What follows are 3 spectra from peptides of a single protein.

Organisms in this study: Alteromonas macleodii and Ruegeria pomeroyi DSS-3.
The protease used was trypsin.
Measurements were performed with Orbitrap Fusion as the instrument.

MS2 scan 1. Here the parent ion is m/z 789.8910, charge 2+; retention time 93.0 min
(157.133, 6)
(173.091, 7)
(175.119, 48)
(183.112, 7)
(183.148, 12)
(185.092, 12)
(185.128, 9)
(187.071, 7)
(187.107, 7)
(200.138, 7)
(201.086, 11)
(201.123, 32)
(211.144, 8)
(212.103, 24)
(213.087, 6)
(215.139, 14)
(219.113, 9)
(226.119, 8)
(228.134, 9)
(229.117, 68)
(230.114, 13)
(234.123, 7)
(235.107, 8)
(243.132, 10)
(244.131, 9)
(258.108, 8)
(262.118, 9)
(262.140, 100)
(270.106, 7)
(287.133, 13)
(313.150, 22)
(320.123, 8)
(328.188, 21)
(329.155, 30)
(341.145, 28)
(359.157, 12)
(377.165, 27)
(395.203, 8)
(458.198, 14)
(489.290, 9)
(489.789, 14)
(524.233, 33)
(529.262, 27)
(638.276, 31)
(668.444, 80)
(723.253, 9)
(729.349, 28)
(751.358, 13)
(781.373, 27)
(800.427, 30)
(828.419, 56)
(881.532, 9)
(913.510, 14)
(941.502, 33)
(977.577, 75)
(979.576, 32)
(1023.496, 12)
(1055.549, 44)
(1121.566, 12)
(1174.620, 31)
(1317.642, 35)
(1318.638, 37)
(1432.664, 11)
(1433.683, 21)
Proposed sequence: RGDELTGVLNFDDK
Assignment confidence: 0.99
Interpreted peaks:
262.14  y2
377.17  y3
524.23  y4
638.28  y5
751.36  y6
329.16  b3
458.20  b4
729.35  b7
828.42  b8
941.50  b9
1055.55  b10
1317.64  b12
1432.66  b13
244.13  y2-H2O
359.16  y3-H2O
800.43  a8
913.51  a9
781.37  p-NH3++
1318.64  b12 iso1

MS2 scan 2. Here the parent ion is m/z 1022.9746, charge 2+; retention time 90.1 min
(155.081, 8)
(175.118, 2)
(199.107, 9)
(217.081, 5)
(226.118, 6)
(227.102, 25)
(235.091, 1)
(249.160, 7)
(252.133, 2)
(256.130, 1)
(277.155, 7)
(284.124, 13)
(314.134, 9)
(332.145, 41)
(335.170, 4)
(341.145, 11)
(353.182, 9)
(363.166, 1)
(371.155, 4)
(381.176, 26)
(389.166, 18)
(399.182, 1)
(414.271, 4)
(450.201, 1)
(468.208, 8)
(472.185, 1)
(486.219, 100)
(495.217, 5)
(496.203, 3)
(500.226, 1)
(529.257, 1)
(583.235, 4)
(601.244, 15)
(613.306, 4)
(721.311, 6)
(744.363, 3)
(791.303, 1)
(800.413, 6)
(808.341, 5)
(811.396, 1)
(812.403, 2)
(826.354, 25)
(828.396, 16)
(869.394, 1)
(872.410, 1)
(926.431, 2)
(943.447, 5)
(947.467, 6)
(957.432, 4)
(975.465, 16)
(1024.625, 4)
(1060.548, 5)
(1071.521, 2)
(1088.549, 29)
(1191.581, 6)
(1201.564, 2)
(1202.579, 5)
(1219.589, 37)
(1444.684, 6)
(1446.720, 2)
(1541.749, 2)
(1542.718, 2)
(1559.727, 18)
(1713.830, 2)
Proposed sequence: LYAQGTGHFLMPQDPGPES
Assignment confidence: 0.99
Interpreted peaks:
235.09  y2
332.15  y3
389.17  y4
486.22  y5
601.24  y6
826.35  y8
277.16  b2
828.40  b8
975.47  b9
1088.55  b10
1219.59  b11
1559.73  b14
217.08  y2-H2O
314.13  y3-H2O
371.16  y4-H2O
468.21  y5-H2O
583.24  y6-H2O
808.34  y8-H2O
957.43  y18-H2O++
1071.52  b10-NH3
249.16  a2
947.47  a9
1060.55  a10
155.08  int PG
199.11  int PE-CO
226.12  int PQ
227.10  int PE
252.13  int PGP
284.12  int GPE
341.15  int PQD
363.17  int YAQ
381.18  int PGPE
472.19  int MPQD
495.22  int PQDPG
529.26  int HFLM

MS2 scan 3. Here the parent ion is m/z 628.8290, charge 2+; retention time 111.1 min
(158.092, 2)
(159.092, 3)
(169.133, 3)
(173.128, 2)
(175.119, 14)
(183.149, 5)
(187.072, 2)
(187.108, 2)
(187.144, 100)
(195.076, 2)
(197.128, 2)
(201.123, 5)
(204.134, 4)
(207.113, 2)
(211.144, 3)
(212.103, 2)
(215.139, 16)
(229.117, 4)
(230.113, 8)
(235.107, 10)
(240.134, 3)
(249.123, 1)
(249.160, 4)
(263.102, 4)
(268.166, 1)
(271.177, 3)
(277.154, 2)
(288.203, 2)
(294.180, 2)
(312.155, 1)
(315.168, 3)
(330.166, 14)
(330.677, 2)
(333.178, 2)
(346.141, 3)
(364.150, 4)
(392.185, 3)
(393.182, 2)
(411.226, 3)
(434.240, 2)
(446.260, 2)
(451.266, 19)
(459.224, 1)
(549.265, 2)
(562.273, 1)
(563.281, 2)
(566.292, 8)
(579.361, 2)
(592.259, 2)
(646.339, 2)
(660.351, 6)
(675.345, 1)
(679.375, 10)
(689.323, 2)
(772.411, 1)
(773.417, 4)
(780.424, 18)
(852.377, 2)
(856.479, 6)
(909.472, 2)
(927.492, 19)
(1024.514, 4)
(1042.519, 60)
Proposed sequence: TIDFTIDYLR
Assignment confidence: 0.99
Interpreted peaks:
175.12  y1
288.20  y2
451.27  y3
566.29  y4
679.38  y5
780.42  y6
927.49  y7
1042.52  y8
215.14  b2
330.17  b3
158.09  y1-NH3
271.18  y2-NH3
434.24  y3-NH3
549.27  y4-NH3
1024.51  y8-H2O
197.13  b2-H2O
312.16  b3-H2O
459.22  b4-H2O
187.14  a2
201.12  int ID-CO
229.12  int ID
235.11  int DF-CO
249.12  int FT
249.16  int YL-CO
263.10  int DF
277.15  int YL
346.14  int DFT-H2O
364.15  int DFT
Further peaks fit a co-eluting peptide: TQYLDFEKPLAEIEGK/3 at m/z 627.66, with y2 204.13, b2 230.11, y3 333.18, y4 446.26, y6 646.34, y8 856.48

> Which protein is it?
Thioesterase family protein (SPO2910, Q5LPD8, Ruegeria pomeroyi).

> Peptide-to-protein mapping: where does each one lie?
RGDELTGVLNFDDK (40-53), TIDFTIDYLR (110-119), LYAQGTGHFLMPQDPGPES (154-172).

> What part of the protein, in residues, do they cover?
They cover 43 of 172 residues (25%).